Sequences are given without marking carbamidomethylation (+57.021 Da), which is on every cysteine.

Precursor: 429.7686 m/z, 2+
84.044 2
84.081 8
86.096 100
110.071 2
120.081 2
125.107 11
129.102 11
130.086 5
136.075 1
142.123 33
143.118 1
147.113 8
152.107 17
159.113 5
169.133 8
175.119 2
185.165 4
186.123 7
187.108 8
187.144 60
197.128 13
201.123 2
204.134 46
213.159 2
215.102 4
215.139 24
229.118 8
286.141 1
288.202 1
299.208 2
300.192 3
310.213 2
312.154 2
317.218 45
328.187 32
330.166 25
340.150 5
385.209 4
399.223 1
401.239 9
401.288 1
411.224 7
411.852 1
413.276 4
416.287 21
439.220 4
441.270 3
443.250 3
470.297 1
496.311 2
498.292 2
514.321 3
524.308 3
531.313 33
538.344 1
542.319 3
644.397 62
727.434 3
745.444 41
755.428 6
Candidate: LTLDVIGK, 0.99
Chemical formula: C39H71N9O12
Calculated mass: 857.5222 Da
Bond coverage: 7 of 7
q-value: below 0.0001
Neutral mass: 857.523 Da
Stretches of unproven order: none
Annotated peaks: 84.081: imm(K-17) | 86.096: imm(L/I) | 129.102: y1-18 | 130.086: y1-17 | 147.113: y1 | 185.165: int VI-28 | 186.123: y2-18 | 187.108: y2-17 | 187.144: a2 | 197.128: b2-18 | 201.123: int LD-28 | 204.134: y2 | 213.159: int VI | 215.102: int DV | 215.139: b2 | 229.118: int LD | 299.208: y3-18 | 300.192: y3-17 | 310.213: b3-18 | 312.154: int TLD-18 | 317.218: y3 | 328.187: int LDV | 330.166: int TLD | 385.209: int DVIG | 416.287: y4 | 441.270: int LDVI | 443.250: b4 | 514.321: a5 | 524.308: b5-18 | 531.313: y5 | 542.319: b5 | 644.397: y6 | 727.434: y7-18 | 745.444: y7

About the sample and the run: Sampled organism(s): Lathyrus oleraceus. Sample details: material: chloroplast membrane fraction; extract: sucrose gradient membrane fraction, in-gel tryptic digest. The protein sample was treated with trypsin for digestion. Mass spectrometer: Orbitrap Eclipse.